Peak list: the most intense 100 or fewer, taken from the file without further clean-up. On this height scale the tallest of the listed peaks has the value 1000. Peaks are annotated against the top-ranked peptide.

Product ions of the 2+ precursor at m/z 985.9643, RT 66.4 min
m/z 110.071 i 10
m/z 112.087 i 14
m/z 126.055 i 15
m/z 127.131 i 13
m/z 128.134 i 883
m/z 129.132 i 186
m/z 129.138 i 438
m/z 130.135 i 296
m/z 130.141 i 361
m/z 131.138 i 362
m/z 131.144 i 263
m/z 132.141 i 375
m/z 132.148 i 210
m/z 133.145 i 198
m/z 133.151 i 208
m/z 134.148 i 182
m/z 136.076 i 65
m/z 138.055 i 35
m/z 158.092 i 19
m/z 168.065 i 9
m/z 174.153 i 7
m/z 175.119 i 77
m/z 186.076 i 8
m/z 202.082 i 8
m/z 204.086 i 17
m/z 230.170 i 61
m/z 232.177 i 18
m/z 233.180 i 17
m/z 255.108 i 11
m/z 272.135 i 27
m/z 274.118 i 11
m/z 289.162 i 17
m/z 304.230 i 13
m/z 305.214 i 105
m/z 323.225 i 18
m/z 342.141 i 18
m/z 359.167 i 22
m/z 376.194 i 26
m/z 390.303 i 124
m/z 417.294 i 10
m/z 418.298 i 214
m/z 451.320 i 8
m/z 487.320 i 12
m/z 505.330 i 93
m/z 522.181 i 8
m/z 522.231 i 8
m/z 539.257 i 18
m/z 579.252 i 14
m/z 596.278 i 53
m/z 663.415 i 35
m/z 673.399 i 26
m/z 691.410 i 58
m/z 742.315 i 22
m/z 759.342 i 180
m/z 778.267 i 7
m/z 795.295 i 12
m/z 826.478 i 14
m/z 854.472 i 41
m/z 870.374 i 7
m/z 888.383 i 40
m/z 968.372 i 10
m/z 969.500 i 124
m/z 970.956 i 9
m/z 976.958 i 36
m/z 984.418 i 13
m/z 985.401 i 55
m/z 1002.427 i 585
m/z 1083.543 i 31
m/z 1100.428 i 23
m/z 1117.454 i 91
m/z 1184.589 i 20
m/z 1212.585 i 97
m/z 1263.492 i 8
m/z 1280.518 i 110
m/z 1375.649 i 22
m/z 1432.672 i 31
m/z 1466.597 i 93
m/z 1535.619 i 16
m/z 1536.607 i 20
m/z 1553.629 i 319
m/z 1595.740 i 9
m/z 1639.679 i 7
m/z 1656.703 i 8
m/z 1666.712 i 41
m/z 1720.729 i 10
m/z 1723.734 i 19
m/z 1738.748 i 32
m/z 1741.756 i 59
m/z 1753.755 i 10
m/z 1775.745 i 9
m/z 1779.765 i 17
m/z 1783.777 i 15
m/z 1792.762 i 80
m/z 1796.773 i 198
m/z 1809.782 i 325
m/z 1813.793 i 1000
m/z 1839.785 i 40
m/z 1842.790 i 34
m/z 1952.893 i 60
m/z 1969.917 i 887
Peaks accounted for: 112.087 imm. R-17, 127.131 tag reporter, 128.134 tag reporter, 129.132 tag reporter, 129.138 tag reporter, 130.135 tag reporter, 130.141 tag reporter, 131.138 tag reporter, 131.144 tag reporter, 132.141 tag reporter, 132.148 tag reporter, 133.145 tag reporter, 133.151 tag reporter, 134.148 tag reporter, 136.076 imm. Y, 158.092 y(1)-17, 175.119 y(1), 202.082 int SN, 272.135 y(2)-17, 274.118 int SW, 289.162 y(2), 305.214 intact tag, 359.167 y(3)-17, 376.194 y(3), 390.303 a(1), 418.298 b(1), 487.320 b(2)-18, 505.330 b(2), 522.181 int YDNE, 522.231 y(4)-17, 539.257 y(4), 579.252 y(5)-17, 596.278 y(5), 663.415 a(3), 673.399 b(3)-18, 691.410 b(3), 742.315 y(6)-17, 759.342 y(6), 826.478 a(4), 854.472 b(4), 870.374 y(7)-18, 888.383 y(7), 969.500 b(5), 976.958 prec-18^2, 1002.427 y(8), 1083.543 b(6), 1100.428 y(9)-17, 1117.454 y(9), 1184.589 a(7), 1212.585 b(7), 1263.492 y(10)-17, 1280.518 y(10), 1375.649 b(8), 1432.672 b(9), 1466.597 y(11), 1535.619 y(12)-18, 1536.607 y(12)-17, 1553.629 y(12), 1595.740 b(10)
Candidate sequences:
1. (tmtpro)-ISWYDNEYGYSNR (prob. 0.99)
Modified residues: a TMTpro tag on the N-terminus
Calculated monoisotopic mass: 1969.9131 Da
Precursor error: +0.5 ppm
Intensity explained: 68%
Backbone bonds with an ion: 12 of 12
Specificity: one end was not made by the enzyme
Order not fixed by the main ion series: none

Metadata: Sample: Rattus norvegicus. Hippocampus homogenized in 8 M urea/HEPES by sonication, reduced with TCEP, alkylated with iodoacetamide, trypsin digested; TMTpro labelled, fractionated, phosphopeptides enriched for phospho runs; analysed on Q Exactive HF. Experimental condition: material: hippocampus; time: aged (70 weeks old at start); tmt mix: ethanol gavage and water gavage rats; fraction: 2. The proteins were cleaved with trypsin. Measured on Q Exactive HF.